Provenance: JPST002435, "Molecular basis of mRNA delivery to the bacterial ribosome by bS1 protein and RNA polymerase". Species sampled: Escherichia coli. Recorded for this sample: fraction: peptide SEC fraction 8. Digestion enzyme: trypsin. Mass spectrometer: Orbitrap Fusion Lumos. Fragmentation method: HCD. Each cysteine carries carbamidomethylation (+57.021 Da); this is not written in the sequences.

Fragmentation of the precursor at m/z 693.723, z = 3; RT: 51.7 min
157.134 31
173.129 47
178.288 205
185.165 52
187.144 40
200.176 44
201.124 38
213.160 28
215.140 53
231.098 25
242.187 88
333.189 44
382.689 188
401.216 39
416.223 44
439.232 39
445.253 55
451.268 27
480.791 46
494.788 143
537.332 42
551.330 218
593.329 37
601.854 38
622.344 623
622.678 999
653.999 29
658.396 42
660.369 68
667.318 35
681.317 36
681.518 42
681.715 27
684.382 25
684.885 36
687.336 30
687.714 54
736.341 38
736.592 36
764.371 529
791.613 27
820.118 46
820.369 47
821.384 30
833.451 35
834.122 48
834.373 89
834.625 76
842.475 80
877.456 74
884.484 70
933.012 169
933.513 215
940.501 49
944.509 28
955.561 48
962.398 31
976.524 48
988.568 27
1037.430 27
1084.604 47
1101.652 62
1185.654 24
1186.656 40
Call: LTPPAGKPMPIVIPSYNGAR (fairly confident, 90%)
Modifications: none
Chemical formula: C95H155N25O25S
Calculated monoisotopic mass: 2078.1347 Da
Share of listed intensity explained: 58%
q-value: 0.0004
From protein: Uncharacterized protein YbiB (ybiB, P30177)
Location: 73-92
Species: Escherichia coli
Precursor neutral mass: 2078.147 Da
Order not fixed by the main ion series: L1-T2, P4-M9, P10-I11, S15-R20
Peak labels:
187.14 a2
215.14 b2
382.69 y7²⁺
439.23 y8²⁺
451.27 internal PPAGK
601.85 b12²⁺
622.34 y18³⁺
622.68 y18³⁺ iso1
658.40 b13²⁺
667.32 y6
687.71 prec-H2O³⁺
764.37 y7
877.46 y8
884.48 y17²⁺
933.01 y18²⁺
933.51 y18²⁺ iso1
944.51 b19-NH3²⁺
976.52 y9
1186.66 y11